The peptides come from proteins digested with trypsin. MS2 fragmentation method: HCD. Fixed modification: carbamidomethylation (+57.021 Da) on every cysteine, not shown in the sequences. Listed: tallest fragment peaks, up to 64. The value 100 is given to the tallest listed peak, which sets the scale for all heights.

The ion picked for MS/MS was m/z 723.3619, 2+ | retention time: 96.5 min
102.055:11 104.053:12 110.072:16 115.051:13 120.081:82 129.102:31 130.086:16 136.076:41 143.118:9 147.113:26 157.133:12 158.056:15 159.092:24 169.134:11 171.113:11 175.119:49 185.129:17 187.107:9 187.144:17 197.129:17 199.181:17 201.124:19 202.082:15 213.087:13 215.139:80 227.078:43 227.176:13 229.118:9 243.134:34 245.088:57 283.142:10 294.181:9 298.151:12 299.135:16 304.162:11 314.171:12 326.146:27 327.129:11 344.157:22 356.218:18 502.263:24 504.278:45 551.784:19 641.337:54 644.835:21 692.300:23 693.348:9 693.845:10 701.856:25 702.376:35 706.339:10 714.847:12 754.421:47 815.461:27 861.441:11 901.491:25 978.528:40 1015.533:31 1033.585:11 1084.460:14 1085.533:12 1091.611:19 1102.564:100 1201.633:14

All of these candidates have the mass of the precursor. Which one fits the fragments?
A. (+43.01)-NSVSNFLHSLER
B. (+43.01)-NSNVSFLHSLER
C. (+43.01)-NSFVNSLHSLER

Candidate A, (+43.01)-NSVSNFLHSLER. Matches (b and y ions) = 15 for A, 11 for B and 10 for C.

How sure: 0.99
Ions assigned:
y9: 1102.56
F immonium: 120.08
internal LE-CO: 215.14
b2: 245.09
y5: 641.34
y1: 175.12
y6: 754.42
y4: 504.28
b2-H2O: 227.08
internal LE: 243.13
y8: 1015.53
b3-H2O: 326.15
y7: 901.49
b6: 692.30
b3: 344.16
y11++: 644.84
internal SL: 201.12
y9++: 551.78
H immonium: 110.07
b1: 158.06
internal SN: 202.08
y10: 1201.63
y9-NH3: 1085.53
precursor-NH3++: 714.85
y2: 304.16
E immonium: 102.06
b3-NH3: 327.13
internal SV: 187.11